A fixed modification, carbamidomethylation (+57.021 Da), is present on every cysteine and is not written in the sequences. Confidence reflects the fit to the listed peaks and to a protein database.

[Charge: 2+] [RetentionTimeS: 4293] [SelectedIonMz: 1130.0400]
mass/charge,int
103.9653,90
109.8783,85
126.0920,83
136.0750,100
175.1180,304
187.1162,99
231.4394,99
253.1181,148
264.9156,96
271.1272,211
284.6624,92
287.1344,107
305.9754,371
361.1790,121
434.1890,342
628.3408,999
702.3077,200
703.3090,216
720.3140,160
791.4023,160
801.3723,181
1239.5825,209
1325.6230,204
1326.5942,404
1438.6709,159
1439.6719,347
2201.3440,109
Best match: [Acetyl]-DLYANTVLSGGSTM[Oxidation]YPGIADR
Confidence: 0.40
Neutral mass: 2258.065 Da
Fragment annotation: 175.1180 = y1 +R, 361.1790 = y3 +AD, 628.3408 = y6 +PGI, 791.4023 = y7 +Y, 271.1272 = b2 +[Acetyl]-DL, 434.1890 = b3 +Y, 720.3140 = b6 +ANT, 253.1181 = b2-H2O, 702.3077 = b6-H2O, 801.3723 = b7-H2O, 287.1344 = int. ANT, 136.0750 = immonium Y

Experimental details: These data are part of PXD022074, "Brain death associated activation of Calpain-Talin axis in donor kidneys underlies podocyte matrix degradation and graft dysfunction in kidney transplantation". The sample analysed here came from Homo sapiens. The study asks whether proteolytic degradation of podocyte cytoskeletal proteins in kidneys donated after brain death relates to post-transplant graft dysfunction. Pooled donor kidney biopsies from suboptimal and good outcome groups were separated by SDS-PAGE, and gel lanes were cut into slices for protein topography and migration analysis (PROTOMAP). Each pool was run in two aliquot lanes. Experimental condition: run type: fraction series; material: kidney cortex biopsy, pooled; fraction: gel slice 15. Protease for the digest: trypsin. The instrument was Q Exactive HF.